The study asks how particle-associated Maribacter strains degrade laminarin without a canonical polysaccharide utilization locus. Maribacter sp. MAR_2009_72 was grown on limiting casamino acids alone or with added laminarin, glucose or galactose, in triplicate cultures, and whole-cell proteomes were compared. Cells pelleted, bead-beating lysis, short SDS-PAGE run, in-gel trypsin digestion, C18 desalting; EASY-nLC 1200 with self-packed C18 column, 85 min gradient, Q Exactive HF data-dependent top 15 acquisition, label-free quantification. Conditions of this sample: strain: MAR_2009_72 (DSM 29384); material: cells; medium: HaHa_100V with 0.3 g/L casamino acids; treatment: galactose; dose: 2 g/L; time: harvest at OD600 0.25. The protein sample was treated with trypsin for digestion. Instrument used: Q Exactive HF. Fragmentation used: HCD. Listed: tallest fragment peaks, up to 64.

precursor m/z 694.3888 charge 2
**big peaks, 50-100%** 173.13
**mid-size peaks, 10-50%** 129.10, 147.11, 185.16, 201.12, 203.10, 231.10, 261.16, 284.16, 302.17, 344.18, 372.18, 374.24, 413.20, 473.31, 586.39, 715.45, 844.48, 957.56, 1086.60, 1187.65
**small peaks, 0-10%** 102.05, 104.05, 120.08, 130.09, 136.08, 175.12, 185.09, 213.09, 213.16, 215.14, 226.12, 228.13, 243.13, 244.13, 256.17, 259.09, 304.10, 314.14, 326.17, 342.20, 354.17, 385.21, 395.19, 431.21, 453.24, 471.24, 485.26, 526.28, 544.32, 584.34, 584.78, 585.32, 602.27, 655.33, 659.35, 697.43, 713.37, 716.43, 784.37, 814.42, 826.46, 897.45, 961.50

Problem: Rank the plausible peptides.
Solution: SLTELEELVINK (confidence 99%)

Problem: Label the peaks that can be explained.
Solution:
mz,ion
173.13,a2
201.12,b2
261.16,y2
844.48,y7
957.56,y8
374.24,y3
231.10,TE internal
473.31,y4
129.10,y1-H2O
1187.65,y10
413.20,b4-H2O
203.10,TE-CO internal
284.16,b3-H2O
302.17,b3
147.11,y1
372.18,ELE internal
586.39,y5
1086.60,y9
185.16,LV-CO internal
344.18,LTE internal
243.13,EL internal
213.09,TE-H2O internal
244.13,y2-NH3
471.24,EELV internal
130.09,y1-NH3
526.28,b5-H2O
431.21,b4
213.16,LV internal
485.26,LEEL internal
102.05,immonium E
354.17,ELE-H2O internal
215.14,LT internal
326.17,LTE-H2O internal
784.37,b7-H2O
342.20,ELV internal
228.13,IN internal
259.09,EE internal
826.46,y7-H2O
655.33,b6-H2O
585.32,y10-H2O++
697.43,y6-H2O

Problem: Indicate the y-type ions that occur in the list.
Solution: y1, y2, y3, y4, y5, y7, y8, y9 and y10.

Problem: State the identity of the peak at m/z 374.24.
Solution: You are looking at y3 at m/z 374.24, which corresponds to the last 3 residues (INK), charge 1+.

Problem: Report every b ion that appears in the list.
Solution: b2, b3 and b4.

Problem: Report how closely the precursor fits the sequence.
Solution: The theoretical value, m/z 694.3876, yields a relative error of +1.8 ppm.